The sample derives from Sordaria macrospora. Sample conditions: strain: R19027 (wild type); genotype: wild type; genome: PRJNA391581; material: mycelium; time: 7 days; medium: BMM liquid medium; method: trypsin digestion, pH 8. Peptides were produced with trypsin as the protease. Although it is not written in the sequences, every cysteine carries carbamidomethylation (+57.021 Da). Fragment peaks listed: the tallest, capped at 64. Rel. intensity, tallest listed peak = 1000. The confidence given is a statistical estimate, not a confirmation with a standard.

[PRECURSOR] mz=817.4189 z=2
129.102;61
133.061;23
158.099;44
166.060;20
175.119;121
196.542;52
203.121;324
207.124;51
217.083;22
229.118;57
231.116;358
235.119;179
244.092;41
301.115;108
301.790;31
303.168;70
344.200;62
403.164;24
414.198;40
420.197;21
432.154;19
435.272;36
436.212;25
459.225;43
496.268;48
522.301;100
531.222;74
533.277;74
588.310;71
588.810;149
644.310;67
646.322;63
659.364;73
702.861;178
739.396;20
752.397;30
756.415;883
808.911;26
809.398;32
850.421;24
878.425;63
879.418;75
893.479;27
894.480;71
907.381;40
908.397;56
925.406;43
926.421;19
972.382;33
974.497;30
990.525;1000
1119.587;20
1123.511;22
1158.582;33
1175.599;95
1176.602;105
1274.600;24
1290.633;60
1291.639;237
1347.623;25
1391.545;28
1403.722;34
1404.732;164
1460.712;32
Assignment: MVIDGQPHPHSFLR, 99%
Modified residues: none; Chemical formula: C73H112N22O19S; Precursor error: +2.3 ppm; Matched intensity: 67%; Bonds covered: 10 of 13; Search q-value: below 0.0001; From protein: Uricase (SMACR_02127, A0A8S8ZWE1); Taxon: Sordaria macrospora; Stretches of unproven order: M1-V2, G5-Q6, F12-L13
Fragment ions:
129.102;61 (unknown)
133.061;23 (unknown)
158.099;44 (unknown)
166.060;20 (unknown)
175.119;121 (y1)
196.542;52 (unknown)
203.121;324 (a2)
207.124;51 (int. PH-CO)
217.083;22 (unknown)
229.118;57 (int. ID)
231.116;358 (b2)
235.119;179 (int. PH)
244.092;41 (unknown)
301.115;108 (int. DGQ)
301.790;31 (unknown)
303.168;70 (unknown)
344.200;62 (b3)
403.164;24 (unknown)
414.198;40 (int. IDGQ)
420.197;21 (int. GQPH)
432.154;19 (unknown)
435.272;36 (y3)
436.212;25 (unknown)
459.225;43 (b4)
496.268;48 (unknown)
522.301;100 (y4)
531.222;74 (unknown)
533.277;74 (unknown)
588.310;71 (y10^2)
588.810;149 (unknown)
644.310;67 (b6)
646.322;63 (unknown)
659.364;73 (y5)
702.861;178 (unknown)
739.396;20 (y6-NH3)
752.397;30 (unknown)
756.415;883 (y6)
808.911;26 (parent-NH3^2)
809.398;32 (unknown)
850.421;24 (a8)
878.425;63 (b8)
879.418;75 (unknown)
893.479;27 (y7)
894.480;71 (unknown)
907.381;40 (unknown)
908.397;56 (unknown)
925.406;43 (unknown)
926.421;19 (unknown)
972.382;33 (unknown)
974.497;30 (unknown)
990.525;1000 (y8)
1119.587;20 (unknown)
1123.511;22 (unknown)
1158.582;33 (y10-NH3)
1175.599;95 (y10)
1176.602;105 (y10 13C)
1274.600;24 (unknown)
1290.633;60 (y11)
1291.639;237 (unknown)
1347.623;25 (unknown)
1391.545;28 (unknown)
1403.722;34 (y12)
1404.732;164 (unknown)
1460.712;32 (unknown)